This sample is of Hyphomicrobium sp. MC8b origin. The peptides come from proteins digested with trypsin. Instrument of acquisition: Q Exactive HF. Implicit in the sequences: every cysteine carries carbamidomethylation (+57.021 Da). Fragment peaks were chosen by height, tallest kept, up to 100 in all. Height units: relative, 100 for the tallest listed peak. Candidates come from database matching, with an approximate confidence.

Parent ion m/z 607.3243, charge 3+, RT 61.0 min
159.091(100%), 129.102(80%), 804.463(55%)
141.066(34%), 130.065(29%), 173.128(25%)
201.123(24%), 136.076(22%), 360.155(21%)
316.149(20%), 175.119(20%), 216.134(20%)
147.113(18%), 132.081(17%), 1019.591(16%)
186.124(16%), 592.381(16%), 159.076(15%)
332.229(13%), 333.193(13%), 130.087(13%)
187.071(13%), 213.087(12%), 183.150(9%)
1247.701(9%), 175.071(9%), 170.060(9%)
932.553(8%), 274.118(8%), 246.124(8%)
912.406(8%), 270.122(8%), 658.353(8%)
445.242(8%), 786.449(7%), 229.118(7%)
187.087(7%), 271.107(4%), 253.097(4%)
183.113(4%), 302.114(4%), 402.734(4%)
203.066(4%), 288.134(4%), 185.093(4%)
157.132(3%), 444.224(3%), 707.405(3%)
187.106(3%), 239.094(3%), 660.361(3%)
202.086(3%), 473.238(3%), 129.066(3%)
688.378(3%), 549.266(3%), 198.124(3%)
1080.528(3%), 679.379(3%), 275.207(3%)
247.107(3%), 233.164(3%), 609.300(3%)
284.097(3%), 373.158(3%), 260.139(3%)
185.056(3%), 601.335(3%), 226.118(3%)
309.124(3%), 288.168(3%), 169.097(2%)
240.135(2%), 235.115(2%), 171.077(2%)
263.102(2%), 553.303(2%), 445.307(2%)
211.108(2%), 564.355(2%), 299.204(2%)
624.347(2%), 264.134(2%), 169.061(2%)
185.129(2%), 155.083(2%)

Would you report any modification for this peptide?
None to report.

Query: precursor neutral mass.
Neutral mass: 1818.951 Da; formula: (m/z − 1.00728) × 3.

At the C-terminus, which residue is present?
Lysine, i.e. K.

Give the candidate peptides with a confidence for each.
ADWTVDLSKPDFIGKK [confident]

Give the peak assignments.
y1-H2O at 129.102; y1-NH3 at 130.087; y1 at 147.113; a2 at 159.076; immonium W at 159.091; b2-H2O at 169.061; b2 at 187.071; y2 at 275.207; int TVD at 316.149; y3 at 332.229; int PDF at 360.155; y7²⁺ at 402.734; y4 at 445.307; int PDFI at 473.238; y5 at 592.381; y11²⁺ at 624.347; int PDFIGK at 658.353; y6 at 707.405; y7-H2O at 786.449; y7 at 804.463; y8 at 932.553; y9 at 1019.591; y11 at 1247.701

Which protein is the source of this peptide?
Aminomethyltransferase (SAMN04488557_1892, A0A1I7NF10, Hyphomicrobium facile), residues 260 to 275 (not unique: other genes encoding it, 1).

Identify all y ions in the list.
y1, y2, y3, y4, y5, y6, y7, y8, y9 and y11.

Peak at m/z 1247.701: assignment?
m/z 1247.701 is due to y11, that is, the last 11 residues (DLSKPDFIGKK), charge 1+.

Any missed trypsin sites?
1, namely after K15.